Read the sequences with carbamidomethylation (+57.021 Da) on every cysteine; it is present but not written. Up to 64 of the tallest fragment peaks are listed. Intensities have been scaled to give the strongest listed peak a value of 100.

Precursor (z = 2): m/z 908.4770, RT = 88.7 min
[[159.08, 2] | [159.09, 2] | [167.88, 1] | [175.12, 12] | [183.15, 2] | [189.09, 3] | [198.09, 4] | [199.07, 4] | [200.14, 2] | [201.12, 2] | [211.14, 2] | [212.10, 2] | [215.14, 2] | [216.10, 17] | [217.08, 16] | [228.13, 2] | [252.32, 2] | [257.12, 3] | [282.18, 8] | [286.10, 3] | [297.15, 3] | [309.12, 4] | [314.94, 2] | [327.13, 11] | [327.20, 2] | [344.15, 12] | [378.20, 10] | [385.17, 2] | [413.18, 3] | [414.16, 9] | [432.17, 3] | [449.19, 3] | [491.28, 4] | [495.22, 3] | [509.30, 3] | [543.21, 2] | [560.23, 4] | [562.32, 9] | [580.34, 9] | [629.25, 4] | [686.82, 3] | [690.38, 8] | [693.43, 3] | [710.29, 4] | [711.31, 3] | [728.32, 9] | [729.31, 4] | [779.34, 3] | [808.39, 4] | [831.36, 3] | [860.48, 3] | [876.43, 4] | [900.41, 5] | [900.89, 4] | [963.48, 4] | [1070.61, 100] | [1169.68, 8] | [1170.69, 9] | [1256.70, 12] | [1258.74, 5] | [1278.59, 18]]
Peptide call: SESQQSVPLAVQAISGSK - almost certain
Modifications: none; Molecular formula: C76H130N22O29; Precursor error: +1.1 ppm; Backbone bonds with an ion: 10 of 17; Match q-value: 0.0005; Residues whose order the peaks leave open: S1-E2, S3-Q4, P8-L9, A10-V11, S15-K18
Annotation: 183.15 (internal PL-CO), 189.09 (a(2)), 198.09 (internal SQ-H2O), 199.07 (b(2)-H2O), 200.14 (internal VQ-CO), 201.12 (internal IS), 211.14 (internal PL), 216.10 (internal SQ), 217.08 (b(2)), 228.13 (internal VQ), 257.12 (internal QQ), 282.18 (internal PLA), 286.10 (b(3)-H2O), 344.15 (internal SQQ), 378.20 (y(4)), 414.16 (b(4)-H2O), 432.17 (b(4)), 491.28 (y(5)), 543.21 (b(5)-NH3), 560.23 (b(5)), 562.32 (y(6)), 580.34 (internal PLAVQA), 629.25 (b(6)-H2O), 690.38 (y(7)), 728.32 (b(7)-H2O), 860.48 (y(9)), 1070.61 (y(11)), 1169.68 (y(12)), 1170.69 (y(12) 13C)

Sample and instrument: Enzyme: trypsin. Spectra from Q Exactive, fragmentation method HCD.